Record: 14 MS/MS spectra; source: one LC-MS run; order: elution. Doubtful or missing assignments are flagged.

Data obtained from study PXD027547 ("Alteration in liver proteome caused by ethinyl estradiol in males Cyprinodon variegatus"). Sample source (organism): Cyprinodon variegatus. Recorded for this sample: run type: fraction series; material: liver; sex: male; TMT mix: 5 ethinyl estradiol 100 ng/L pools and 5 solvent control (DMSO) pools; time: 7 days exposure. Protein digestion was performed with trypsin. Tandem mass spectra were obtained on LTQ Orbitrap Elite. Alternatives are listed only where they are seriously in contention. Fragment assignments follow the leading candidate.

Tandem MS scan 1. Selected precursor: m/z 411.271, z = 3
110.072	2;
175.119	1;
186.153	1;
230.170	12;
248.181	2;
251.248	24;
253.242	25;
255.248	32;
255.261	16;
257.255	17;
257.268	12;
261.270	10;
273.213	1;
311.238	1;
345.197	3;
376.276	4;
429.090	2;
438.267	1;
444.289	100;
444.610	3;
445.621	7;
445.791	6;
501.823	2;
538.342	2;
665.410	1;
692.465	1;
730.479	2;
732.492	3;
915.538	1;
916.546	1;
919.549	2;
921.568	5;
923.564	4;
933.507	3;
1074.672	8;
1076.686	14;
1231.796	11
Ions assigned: no ion series assigned
ID: no peptide assigned

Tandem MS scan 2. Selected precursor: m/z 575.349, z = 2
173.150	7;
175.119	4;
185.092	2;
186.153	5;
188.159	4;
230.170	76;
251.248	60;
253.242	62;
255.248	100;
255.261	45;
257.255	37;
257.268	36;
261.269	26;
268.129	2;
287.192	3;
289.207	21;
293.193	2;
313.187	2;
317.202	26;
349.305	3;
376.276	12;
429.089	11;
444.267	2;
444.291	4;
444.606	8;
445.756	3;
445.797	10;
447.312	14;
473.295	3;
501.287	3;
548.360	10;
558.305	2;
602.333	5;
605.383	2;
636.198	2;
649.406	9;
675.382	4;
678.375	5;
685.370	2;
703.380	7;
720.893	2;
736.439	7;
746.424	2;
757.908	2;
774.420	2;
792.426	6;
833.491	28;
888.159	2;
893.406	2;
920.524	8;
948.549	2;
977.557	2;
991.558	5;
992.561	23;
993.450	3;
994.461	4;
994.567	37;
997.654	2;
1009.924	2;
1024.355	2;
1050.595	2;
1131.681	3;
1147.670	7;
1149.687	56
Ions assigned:
376.276 → y1
447.312 → y2
548.360 → y3
649.406 → y4
736.439 → y5
833.491 → y6
317.202 → b1
501.287 → b3
602.333 → b4
703.380 → b5
774.420 → b6
685.370 → b5-H2O
289.207 → a1
473.295 → a3
675.382 → a5
746.424 → a6
1149.687 → p
230.170 → cleaved tag
ID: (+229.16)-SPSTTAK(+229.16), 90%
Modified residues: a TMT 6/10/11-plex tag on the N-terminus and a TMT 6/10/11-plex tag on K7
Theoretical neutral mass: 1148.6807 Da
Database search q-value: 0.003
Residues the ladder does not order: none

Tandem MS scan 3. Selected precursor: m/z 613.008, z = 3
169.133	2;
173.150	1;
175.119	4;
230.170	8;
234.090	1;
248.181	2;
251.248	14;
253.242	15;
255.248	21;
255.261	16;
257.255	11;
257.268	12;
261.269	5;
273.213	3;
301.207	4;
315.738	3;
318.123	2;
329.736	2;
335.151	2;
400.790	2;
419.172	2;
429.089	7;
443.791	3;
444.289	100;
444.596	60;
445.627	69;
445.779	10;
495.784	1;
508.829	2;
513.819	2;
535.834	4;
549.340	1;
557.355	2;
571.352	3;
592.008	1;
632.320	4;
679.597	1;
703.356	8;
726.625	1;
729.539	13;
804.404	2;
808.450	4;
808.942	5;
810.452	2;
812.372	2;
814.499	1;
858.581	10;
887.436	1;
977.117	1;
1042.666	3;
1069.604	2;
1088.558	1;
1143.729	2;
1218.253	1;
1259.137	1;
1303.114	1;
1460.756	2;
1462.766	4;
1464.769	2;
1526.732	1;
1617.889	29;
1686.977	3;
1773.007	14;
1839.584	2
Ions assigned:
175.119 → y1
335.151 → y2
632.320 → y5
703.356 → y6
804.404 → y7
301.207 → b1
329.736 → b2 2+
443.791 → b4 2+
318.123 → y2-NH3
419.172 → y3-NH3
887.436 → y8-CH4SO
273.213 → a1
729.539 → a3
230.170 → cleaved tag
ID: (+229.16)-AK(+229.16)VEM(+15.99)TAPVTC(+57.02)R, 90%
Modified residues: a TMT 6/10/11-plex tag on the N-terminus, a TMT 6/10/11-plex tag on K2, oxidation on M5 and carbamidomethylation on C11
Theoretical neutral mass: 1836.0003 Da
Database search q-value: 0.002
Residues the ladder does not order: V3-E4, P8-T10

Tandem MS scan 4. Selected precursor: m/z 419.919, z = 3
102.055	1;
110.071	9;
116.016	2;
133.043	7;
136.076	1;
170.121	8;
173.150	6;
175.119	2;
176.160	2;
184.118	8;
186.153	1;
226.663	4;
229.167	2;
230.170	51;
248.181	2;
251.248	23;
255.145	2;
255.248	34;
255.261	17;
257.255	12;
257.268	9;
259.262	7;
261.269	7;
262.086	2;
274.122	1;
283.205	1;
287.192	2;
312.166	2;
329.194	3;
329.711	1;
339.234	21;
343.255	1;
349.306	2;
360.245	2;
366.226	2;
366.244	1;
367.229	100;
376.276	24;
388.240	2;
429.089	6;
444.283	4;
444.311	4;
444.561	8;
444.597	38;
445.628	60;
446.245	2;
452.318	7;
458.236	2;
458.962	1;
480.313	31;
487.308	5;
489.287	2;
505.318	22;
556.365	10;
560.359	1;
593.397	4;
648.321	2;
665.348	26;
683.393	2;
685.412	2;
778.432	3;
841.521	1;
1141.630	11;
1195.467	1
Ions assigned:
175.119 → y1
388.240 → y3
665.348 → y5
778.432 → y6
367.229 → b1
184.118 → b1 2+
480.313 → b2
593.397 → b3
648.321 → y5-NH3
339.234 → a1
452.318 → a2
110.071 → imm H
136.076 → imm Y
230.170 → cleaved tag
ID: (+229.16)-HILNYGRR, 45%

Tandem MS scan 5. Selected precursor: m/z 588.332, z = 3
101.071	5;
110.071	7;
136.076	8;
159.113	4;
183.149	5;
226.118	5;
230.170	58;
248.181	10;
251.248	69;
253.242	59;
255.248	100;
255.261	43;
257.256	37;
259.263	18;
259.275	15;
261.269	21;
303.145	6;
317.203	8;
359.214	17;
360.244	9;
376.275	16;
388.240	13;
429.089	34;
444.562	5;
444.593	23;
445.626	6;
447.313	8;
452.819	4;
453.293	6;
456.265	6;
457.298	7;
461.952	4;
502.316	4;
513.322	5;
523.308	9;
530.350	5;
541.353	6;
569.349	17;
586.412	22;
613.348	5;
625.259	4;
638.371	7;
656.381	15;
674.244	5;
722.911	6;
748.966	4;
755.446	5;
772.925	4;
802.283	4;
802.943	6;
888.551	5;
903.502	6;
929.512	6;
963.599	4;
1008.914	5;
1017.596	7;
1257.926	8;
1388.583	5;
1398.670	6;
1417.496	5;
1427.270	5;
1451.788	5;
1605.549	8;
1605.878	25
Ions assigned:
376.275 → y1
447.313 → y2
317.203 → y3 2+
359.214 → b1
456.265 → b2
569.349 → b3
541.353 → a3
230.170 → cleaved tag
ID: (+229.16)-EPLM(+15.99)SLVDWAK(+229.16), 40%; alternatively (+229.16)-EPISVSPAQM(+15.99)TK(+229.16) via the M+1 peak, 15%; alternatively (+229.16)-EPLSM(+15.99)LVDWAK(+229.16), 5%

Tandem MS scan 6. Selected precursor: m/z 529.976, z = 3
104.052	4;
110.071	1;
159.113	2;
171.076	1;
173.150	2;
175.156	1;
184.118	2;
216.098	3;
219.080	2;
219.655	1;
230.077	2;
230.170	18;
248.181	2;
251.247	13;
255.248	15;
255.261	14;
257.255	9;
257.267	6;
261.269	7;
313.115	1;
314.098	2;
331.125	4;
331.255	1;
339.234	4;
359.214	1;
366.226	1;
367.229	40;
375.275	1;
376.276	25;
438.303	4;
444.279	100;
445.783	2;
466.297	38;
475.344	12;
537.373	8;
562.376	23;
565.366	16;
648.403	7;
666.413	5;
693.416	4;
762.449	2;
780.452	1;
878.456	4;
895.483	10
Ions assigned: no ion series assigned
ID: none found
Several fragments fit a peptide of similar m/z: (+229.16)-HVVTNDMSVK(+229.16) (3+, m/z 529.97): y1 376.276, b2 466.297, y2 475.344, y3 562.376, b3 565.366, b4 666.413, y4 693.416, b5 780.452, b6 895.483

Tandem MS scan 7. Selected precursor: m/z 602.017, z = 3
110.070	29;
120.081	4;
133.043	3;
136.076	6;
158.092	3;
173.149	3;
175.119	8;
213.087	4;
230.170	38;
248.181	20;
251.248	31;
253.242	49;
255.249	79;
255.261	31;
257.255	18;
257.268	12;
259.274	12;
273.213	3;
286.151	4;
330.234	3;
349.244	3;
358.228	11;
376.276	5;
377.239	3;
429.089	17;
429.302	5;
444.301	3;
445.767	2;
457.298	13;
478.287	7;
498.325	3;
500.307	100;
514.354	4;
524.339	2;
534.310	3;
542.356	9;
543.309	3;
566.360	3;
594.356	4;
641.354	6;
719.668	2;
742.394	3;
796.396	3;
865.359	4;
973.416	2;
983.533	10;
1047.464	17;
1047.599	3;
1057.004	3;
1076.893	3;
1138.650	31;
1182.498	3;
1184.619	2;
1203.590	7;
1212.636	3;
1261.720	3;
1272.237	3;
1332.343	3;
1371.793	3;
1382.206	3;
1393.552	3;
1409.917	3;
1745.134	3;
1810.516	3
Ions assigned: no ion series assigned
ID: unknown

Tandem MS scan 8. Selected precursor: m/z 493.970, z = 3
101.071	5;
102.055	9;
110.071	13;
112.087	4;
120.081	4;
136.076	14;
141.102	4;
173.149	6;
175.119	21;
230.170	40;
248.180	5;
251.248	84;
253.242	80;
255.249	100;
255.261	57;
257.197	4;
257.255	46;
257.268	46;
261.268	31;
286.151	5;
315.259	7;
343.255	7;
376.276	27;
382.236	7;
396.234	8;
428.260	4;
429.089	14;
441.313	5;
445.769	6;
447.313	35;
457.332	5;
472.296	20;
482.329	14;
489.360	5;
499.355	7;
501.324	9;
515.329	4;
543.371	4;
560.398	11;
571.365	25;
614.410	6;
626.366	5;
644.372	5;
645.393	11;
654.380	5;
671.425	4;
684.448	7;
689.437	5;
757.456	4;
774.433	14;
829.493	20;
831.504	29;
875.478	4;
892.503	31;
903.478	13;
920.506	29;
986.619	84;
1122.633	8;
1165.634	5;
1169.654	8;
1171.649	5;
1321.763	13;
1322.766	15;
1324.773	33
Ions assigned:
376.276 → y1
447.313 → y2
560.398 → y3
689.437 → y4
343.255 → b1
543.371 → y3-NH3
671.425 → y4-H2O
315.259 → a1
102.055 → imm E
230.170 → cleaved tag
ID: (+229.16)-LSM(+15.99)LTEIAK(+229.16), 60%

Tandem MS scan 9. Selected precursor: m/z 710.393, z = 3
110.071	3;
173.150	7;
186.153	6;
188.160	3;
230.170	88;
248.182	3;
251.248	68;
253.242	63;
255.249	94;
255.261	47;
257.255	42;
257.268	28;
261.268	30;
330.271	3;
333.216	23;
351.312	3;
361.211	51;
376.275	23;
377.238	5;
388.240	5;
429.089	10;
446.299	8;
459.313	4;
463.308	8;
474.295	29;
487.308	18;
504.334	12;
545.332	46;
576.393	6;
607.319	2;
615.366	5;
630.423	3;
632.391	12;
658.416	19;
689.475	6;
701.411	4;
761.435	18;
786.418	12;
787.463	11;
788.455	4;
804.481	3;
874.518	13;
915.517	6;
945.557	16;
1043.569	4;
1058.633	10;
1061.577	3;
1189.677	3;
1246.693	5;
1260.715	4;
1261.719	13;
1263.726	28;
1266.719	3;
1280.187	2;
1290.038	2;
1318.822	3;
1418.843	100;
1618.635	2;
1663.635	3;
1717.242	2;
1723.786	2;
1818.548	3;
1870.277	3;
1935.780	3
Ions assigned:
376.275 → y1
463.308 → y2
576.393 → y3
689.475 → y4
1246.693 → y10
388.240 → b2
487.308 → b3
786.418 → b6
459.313 → a3
230.170 → cleaved tag
ID: (+229.16)-TGVPSDPSNNNGALISK(+229.16), 90%
Modified residues: a TMT 6/10/11-plex tag on the N-terminus and a TMT 6/10/11-plex tag on K17
Theoretical neutral mass: 2128.1530 Da
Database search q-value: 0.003
Residues the ladder does not order: T1-G2, P4-D6, S8-A13

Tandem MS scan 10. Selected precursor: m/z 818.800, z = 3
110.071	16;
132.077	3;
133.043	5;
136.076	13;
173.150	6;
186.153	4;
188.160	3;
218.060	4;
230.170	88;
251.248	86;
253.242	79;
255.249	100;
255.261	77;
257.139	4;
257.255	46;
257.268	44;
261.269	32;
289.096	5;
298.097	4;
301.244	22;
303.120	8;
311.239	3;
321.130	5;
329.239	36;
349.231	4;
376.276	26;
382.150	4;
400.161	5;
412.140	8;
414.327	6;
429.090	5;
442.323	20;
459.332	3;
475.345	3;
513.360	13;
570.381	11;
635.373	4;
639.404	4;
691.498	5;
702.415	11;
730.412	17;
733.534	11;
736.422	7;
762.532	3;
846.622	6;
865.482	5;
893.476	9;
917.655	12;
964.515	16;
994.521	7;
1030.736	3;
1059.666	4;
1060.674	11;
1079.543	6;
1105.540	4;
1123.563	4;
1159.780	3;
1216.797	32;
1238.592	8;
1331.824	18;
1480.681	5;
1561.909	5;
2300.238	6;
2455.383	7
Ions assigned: no ion series assigned
ID: unidentified

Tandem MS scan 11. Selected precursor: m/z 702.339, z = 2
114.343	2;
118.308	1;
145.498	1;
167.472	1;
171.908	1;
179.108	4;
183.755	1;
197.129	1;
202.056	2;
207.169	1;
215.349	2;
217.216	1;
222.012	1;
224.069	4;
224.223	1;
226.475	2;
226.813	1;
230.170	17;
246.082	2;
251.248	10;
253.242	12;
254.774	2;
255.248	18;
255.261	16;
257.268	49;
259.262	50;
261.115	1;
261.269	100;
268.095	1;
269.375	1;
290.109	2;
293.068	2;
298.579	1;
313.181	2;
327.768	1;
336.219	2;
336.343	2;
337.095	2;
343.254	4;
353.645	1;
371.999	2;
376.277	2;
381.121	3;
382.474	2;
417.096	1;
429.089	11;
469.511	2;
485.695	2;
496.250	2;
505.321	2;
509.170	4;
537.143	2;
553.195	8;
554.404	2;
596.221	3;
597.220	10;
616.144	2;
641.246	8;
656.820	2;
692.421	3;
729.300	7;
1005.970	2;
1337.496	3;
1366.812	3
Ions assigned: no ion series assigned
ID: no peptide assigned

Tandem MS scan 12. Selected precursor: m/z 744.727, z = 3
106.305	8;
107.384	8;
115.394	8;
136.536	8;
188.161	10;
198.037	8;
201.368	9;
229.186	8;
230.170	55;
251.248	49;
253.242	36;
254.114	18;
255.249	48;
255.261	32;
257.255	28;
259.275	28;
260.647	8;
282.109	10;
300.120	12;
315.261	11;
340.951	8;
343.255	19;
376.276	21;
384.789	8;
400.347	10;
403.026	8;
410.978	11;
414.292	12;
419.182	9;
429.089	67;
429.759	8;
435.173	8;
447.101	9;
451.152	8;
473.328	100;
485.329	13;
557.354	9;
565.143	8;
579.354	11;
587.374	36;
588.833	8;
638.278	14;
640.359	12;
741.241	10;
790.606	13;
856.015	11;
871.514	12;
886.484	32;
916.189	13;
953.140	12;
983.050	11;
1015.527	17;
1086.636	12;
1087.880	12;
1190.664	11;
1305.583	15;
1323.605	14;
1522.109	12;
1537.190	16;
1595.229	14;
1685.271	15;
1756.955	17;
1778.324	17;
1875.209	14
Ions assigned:
376.276 → y1
473.328 → y2
343.255 → b1
587.374 → b3
886.484 → b6
1015.527 → b7
315.261 → a1
282.109 → PSD-H2O internal
300.120 → PSD internal
230.170 → cleaved tag
ID: (+229.16)-LPFPSDEPSSLMNDPK(+229.16), 85%
Modified residues: a TMT 6/10/11-plex tag on the N-terminus and a TMT 6/10/11-plex tag on K16
Theoretical neutral mass: 2231.1550 Da
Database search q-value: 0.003
Residues the ladder does not order: P2-F3, P4-D6, P8-D14

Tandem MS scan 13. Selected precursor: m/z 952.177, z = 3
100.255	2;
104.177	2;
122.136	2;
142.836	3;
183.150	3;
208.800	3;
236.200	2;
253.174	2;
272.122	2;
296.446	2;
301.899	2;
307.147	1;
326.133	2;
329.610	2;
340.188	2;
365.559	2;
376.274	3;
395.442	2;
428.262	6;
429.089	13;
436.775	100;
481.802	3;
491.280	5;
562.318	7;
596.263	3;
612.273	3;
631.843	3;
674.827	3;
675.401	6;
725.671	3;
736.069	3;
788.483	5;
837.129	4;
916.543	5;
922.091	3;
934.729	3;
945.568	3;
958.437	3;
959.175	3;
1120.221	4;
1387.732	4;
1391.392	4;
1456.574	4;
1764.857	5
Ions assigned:
376.274 → y1
491.280 → b2
562.318 → b3
675.401 → b4
788.483 → b5
916.543 → b6
ID: (+229.16)-NFAILQC(+57.02)TSAYPLEAEDVNLK(+229.16), 85%
Modified residues: a TMT 6/10/11-plex tag on the N-terminus, carbamidomethylation on C7 and a TMT 6/10/11-plex tag on K21
Theoretical neutral mass: 2853.4988 Da
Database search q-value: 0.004
Residues the ladder does not order: N1-F2, C7-L20

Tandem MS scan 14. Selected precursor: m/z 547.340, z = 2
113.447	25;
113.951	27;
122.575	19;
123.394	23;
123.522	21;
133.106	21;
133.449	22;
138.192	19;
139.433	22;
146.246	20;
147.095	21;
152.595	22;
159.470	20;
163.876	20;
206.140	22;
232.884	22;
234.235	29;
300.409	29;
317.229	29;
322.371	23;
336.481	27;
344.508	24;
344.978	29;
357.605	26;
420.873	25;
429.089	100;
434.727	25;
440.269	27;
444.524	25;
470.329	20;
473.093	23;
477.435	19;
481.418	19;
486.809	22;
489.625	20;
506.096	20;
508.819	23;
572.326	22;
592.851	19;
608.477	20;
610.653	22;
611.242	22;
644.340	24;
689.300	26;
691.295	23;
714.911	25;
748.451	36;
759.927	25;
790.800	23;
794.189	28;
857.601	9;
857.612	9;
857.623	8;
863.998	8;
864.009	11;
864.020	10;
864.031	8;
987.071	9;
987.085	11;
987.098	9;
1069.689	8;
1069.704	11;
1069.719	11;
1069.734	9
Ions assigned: no ion series assigned
ID: unknown